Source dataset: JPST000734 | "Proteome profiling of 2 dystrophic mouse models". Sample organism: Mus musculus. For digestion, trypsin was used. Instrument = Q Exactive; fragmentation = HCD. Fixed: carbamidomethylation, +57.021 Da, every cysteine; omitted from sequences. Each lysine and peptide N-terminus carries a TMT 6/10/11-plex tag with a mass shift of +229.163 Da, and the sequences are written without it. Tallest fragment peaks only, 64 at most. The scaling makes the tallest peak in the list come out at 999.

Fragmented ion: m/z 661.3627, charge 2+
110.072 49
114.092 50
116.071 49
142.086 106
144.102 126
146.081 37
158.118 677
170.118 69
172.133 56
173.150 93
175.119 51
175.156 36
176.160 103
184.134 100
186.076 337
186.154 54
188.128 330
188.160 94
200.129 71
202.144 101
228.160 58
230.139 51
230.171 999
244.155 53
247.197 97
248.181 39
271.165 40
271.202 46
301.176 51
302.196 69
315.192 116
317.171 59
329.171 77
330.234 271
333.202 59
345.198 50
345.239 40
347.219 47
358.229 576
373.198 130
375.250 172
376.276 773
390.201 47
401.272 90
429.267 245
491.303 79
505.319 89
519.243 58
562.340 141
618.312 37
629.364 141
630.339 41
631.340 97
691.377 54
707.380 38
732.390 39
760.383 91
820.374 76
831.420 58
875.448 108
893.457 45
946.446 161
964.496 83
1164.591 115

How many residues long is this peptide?
Residue count: 7.

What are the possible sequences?
- QAW[+15.9949]EADK (probable, 90%)

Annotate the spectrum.
230.171 intact tag
330.234 a1+
358.229 b1+
376.276 y1+
401.272 a2+
429.267 b2+
491.303 y2+
562.340 y3+
631.340 b3+
691.377 y4+
732.390 a4+
760.383 b4+
831.420 b5+
875.448 y5-H2O+
893.457 y5+
946.446 b6+
964.496 y6+

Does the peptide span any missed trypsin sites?
No site was missed.

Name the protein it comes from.
Nebulin (Neb, A0A571BF58), residues 1990 to 1996.

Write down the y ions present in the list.
y1, y2, y3, y4, y5 and y6.

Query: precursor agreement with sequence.
The expected m/z is 661.3613, making the error +2.2 ppm.